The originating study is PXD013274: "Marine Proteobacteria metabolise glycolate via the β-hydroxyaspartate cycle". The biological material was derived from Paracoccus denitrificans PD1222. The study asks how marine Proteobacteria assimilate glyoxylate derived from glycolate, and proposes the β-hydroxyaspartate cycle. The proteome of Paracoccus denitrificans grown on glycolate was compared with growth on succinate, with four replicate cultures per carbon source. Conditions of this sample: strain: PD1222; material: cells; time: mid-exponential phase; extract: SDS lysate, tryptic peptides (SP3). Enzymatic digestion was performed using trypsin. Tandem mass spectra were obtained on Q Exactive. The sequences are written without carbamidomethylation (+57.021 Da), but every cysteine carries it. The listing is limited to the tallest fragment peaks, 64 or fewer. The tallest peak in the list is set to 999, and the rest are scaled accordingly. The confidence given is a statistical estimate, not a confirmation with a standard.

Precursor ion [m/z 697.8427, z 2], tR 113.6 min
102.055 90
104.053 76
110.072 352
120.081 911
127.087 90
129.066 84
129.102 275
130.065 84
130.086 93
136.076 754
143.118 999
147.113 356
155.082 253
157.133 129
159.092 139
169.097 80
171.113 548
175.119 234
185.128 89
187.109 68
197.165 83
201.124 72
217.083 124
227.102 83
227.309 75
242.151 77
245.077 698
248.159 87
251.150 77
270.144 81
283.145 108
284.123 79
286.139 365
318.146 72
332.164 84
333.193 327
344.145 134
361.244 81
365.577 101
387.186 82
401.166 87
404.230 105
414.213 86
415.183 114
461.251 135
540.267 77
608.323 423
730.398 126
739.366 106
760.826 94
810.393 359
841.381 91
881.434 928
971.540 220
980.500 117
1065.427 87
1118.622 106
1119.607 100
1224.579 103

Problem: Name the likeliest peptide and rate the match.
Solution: GIDEVAAMFGAWK (99%)

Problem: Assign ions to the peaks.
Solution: Imm-E (102.06) | Imm-M (104.05) | Imm-F (120.08) | int. GA (129.07) | y1-18 (129.10) | y1-17 (130.09) | a2 (143.12) | y1 (147.11) | Imm-W (159.09) | b2 (171.11) | int. DE-28 (217.08) | int. VAA (242.15) | int. DE (245.08) | b3 (286.14) | y2 (333.19) | int. DEV (344.15) | a4 (387.19) | y3 (404.23) | b4 (415.18) | y4 (461.25) | y5 (608.32) | y6 (739.37) | y7 (810.39) | y8 (881.43) | y9 (980.50) | y11 (1224.58)

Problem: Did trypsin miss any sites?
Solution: No missed cleavages.

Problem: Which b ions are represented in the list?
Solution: b2, b3 and b4.

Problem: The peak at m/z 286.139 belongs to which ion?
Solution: m/z 286.139, ion b3, the first 3 residues (GID), charge 1+.

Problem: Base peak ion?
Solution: m/z 143.118 represents a2, namely the first 2 residues (GI), charge 1+, minus CO.